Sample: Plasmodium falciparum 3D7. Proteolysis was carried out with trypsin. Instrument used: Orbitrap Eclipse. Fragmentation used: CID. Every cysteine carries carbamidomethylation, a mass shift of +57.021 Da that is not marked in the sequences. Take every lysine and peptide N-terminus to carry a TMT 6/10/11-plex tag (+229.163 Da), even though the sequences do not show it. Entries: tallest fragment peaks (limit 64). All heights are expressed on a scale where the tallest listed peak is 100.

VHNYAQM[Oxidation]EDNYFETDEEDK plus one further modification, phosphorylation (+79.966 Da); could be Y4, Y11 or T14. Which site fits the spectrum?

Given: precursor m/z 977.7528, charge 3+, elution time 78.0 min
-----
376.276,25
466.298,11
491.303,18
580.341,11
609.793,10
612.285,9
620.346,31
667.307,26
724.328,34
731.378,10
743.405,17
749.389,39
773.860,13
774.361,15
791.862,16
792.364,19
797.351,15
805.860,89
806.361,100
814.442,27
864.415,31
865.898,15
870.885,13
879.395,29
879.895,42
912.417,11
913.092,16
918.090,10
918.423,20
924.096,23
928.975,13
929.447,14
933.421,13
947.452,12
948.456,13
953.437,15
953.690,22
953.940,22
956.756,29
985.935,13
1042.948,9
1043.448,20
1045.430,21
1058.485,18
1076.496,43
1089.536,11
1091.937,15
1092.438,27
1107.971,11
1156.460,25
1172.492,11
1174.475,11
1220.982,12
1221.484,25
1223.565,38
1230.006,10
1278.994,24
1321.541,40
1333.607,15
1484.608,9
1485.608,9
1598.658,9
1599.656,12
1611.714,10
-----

The site is T14: VHNYAQM[Oxidation]EDNYFET[Phospho]DEEDK. T14, not Y11, is consistent with b11 2+ at 805.860, b12 2+ at 879.395 and y8 at 1321.541. With the modification on T14 there is a fit to b10 2+ at 724.328, b11 2+ at 805.860 and y8 at 1321.541; with it on Y4 there is not.

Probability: 99%
Annotated peaks:
m/z 376.276: y1
m/z 466.298: b2
m/z 491.303: y2
m/z 580.341: b3
m/z 609.793: b8 2+
m/z 612.285: y8-H3PO4 2+
m/z 620.346: y3
m/z 667.307: b9 2+
m/z 724.328: b10 2+
m/z 731.378: y4-H2O
m/z 743.405: b4
m/z 749.389: y4
m/z 797.351: b11-NH3 2+
m/z 805.860: b11 2+
m/z 806.361: b11 2+ iso1
m/z 814.442: b5
m/z 864.415: y5
m/z 870.885: b12-NH3 2+
m/z 879.395: b12 2+
m/z 879.895: b12 2+ iso1
m/z 947.452: y6-H3PO4
m/z 948.456: y6-H3PO4 iso1
m/z 1042.948: b15-H3PO4 2+
m/z 1043.448: b15-H3PO4 2+ iso1
m/z 1045.430: y6
m/z 1076.496: y7-H3PO4
m/z 1089.536: b7
m/z 1091.937: b15 2+
m/z 1092.438: b15 2+ iso1
m/z 1156.460: b16 2+
m/z 1174.475: y7
m/z 1220.982: b17 2+
m/z 1221.484: b17 2+ iso1
m/z 1223.565: y8-H3PO4
m/z 1321.541: y8
m/z 1333.607: b9
m/z 1484.608: y9
m/z 1485.608: y9 iso1
m/z 1598.658: y10
m/z 1599.656: y10 iso1